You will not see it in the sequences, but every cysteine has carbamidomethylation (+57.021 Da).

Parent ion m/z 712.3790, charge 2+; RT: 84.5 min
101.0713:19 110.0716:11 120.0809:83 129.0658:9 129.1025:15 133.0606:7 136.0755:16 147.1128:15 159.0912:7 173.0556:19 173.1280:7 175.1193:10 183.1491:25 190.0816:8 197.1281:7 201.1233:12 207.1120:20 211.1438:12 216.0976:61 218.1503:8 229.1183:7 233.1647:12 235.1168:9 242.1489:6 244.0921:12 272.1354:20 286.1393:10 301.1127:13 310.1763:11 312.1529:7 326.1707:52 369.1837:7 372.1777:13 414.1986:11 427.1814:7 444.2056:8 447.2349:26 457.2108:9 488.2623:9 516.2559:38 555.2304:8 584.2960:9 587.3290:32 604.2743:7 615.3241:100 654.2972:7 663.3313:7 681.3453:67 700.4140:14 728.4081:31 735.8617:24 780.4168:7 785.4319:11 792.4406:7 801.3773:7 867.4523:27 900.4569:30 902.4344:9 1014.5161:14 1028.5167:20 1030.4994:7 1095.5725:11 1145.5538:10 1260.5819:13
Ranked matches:
1. TNIDLFEM[Oxidation]IIAK, 0.99
Theoretical neutral mass: 1422.7429 Da | Precursor mass error: +0.4 ppm | Intensity explained: 22% | Backbone bonds with an ion: 6 of 11 | Protein's organism: Ectocarpus siliculosus | Order not shown by the fragments: T1-N2, F6-I10
Assignments:
147.1128	y1
218.1503	y2
867.4523	y7
1095.5725	y9
216.0976	b2
444.2056	b4
129.1025	y1-H2O
201.1233	y2-NH3
312.1529	b3-NH3
427.1814	b4-NH3
120.0809	imm F
Further peaks fit a co-eluting peptide: RDPFVIGDQLSFPLDMFSVPHHYK, charge 4, m/z 712.11; its peaks: b2 272.1354, y2 310.1763, y3 447.2349, b4 516.2559, y4 584.2960, b5 615.3241, y5 681.3453, b6 728.4081, y6 780.4168, b7 785.4319, b8 900.4569, y8 1014.5161, b9 1028.5167, y9 1145.5538, y10 1260.5819

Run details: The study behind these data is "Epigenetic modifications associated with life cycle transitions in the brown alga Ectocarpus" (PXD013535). The sample analysed here came from Ectocarpus siliculosus. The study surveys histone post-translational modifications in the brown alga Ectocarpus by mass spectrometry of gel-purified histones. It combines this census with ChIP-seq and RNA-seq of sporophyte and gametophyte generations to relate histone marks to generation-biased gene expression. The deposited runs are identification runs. Conditions of this sample: strain: Ec32; material: histones from isolated nuclei; extract: acid-extracted histones, SDS-PAGE gel band, protease digest. The enzyme used for digestion was trypsin. Instrument: Q Exactive HF-X, HCD.